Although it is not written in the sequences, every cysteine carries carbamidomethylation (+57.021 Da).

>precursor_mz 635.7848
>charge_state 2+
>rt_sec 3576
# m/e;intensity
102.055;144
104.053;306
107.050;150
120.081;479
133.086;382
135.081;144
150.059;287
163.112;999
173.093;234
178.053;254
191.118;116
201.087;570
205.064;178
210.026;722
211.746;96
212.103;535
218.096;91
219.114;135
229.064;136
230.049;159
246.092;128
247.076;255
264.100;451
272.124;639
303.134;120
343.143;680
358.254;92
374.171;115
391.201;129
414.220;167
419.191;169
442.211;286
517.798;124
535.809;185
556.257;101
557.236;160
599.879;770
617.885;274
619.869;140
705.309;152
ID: AEAFFPNMVNM, probability 99%
Modified residues: none | Chemical formula: C57H83N13O16S2 | Monoisotopic mass: 1269.5522 Da | Explained intensity: 45% | Termini: one end was not made by the enzyme
Fragment annotation:
mz,ion
102.055,imm. E
104.053,imm. M
120.081,imm. F
150.059,y(1)+
173.093,a(2)+
201.087,b(2)+
246.092,y(2)-H2O+
247.076,y(2)-NH3+
264.100,y(2)+
272.124,b(3)+
343.143,internal-PNM
391.201,a(4)+
419.191,b(4)+
442.211,internal-PNMV
556.257,internal-PNMVN
705.309,y(6)+

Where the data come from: Protein cleavage by trypsin. Mass spectrometer Q Exactive, fragmentation HCD.